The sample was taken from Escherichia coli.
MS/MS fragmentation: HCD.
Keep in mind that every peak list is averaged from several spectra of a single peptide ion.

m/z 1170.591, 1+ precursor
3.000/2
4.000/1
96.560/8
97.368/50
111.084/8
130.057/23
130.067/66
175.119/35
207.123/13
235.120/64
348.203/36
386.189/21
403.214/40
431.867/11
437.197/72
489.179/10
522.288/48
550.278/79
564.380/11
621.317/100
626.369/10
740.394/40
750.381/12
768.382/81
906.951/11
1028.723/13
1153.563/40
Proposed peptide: MAPHIAFPMR
Probability: 0.99
Molecular formula: C53H83N15O11S2
Monoisotopic mass: 1169.5838 Da
Intensity explained: 73%
Cleavages seen: 5 of 9
Protein: Aerobic glycerol-3-phosphate dehydrogenase (glpD, P13035)
Taxon: Escherichia coli
Interpreted peaks:
ion	m/z
y1	175.119
internal PH-CO	207.123
internal PH	235.120
internal PHI	348.203
y3	403.214
b4	437.197
a5	522.288
b5	550.278
b6	621.317
a7	740.394
b7-H2O	750.381
b7	768.382
precursor-NH3	1153.563